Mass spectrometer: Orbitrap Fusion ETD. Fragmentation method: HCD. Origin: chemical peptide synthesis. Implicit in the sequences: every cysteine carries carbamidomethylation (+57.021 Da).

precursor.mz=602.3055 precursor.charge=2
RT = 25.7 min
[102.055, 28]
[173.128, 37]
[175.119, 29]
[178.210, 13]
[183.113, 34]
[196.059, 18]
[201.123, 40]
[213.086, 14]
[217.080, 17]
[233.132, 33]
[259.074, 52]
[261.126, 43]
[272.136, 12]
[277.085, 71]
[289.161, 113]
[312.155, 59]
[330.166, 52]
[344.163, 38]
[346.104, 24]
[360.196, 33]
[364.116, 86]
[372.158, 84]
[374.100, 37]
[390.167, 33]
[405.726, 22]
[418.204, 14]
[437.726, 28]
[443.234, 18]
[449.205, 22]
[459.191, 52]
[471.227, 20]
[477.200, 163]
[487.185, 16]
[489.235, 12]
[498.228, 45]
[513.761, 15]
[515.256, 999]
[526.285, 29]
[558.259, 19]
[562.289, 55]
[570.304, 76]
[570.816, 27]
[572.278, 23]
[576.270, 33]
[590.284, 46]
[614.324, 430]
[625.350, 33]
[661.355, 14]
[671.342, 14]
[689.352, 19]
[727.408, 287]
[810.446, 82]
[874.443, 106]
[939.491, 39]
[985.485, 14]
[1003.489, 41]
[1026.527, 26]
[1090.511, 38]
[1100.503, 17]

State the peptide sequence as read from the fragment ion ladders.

The precursor sits at m/z 602.3055 with charge 2+, so the neutral mass is 1202.596 Da.

y series from the C-terminal end, starting value H2O + H+ (19.018):
y1 175.119: +156.101 = R
y2 289.161: +114.042 = N
y3 418.204: +129.043 = E
y4 515.256: +97.052 = P
y5 614.324: +99.068 = V
y6 727.408: +113.084 = L/I
y7 874.443: +147.035 = M(+15.99)
y8 1003.489: +129.046 = E
y9 1090.511: +87.022 = S
What is left from the last y ion to MH+: 113.09 = L/I

Reading from the N-terminal end, the b series starts at a proton (1.007):
b2 201.123: +200.116 = a gap, perhaps L/I + S, or T + V
b3 330.166: +129.043 = E
b4 477.200: +147.034 = M(+15.99)
b5 590.284: +113.084 = L/I
b6 689.352: +99.068 = V

The match is LSEM[Oxidation]IVPENR (calculated mass 1202.597 Da). Telling L from I takes more than these masses.

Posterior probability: 99%
Ions assigned:
175.119	y1
289.161	y2
418.204	y3
515.256	y4
614.324	y5
727.408	y6
874.443	y7
437.726	y7^2
1003.489	y8
1090.511	y9
201.123	b2
330.166	b3
477.200	b4
590.284	b5
689.352	b6
272.136	y2-17
498.228	y4-17
810.446	y7-64
405.726	y7-64^2
939.491	y8-64
1026.527	y9-64
183.113	b2-18
312.155	b3-18
459.191	b4-18
526.285	b5-64
572.278	b5-18
625.350	b6-64
671.342	b6-18
173.128	a2
449.205	a4
562.289	a5
661.355	a6
570.304	prec-64^2
217.080	internal SE
233.132	internal M[Oxidation]I-28
259.074	internal EM[Oxidation]-18
261.126	internal M[Oxidation]I
277.085	internal EM[Oxidation]
346.104	internal SEM[Oxidation]-18
360.196	internal M[Oxidation]IV
364.116	internal SEM[Oxidation]
372.158	internal EM[Oxidation]I-18
390.167	internal EM[Oxidation]I
489.235	internal EM[Oxidation]IV
102.055	immonium E
570.816	prec-64^2 iso1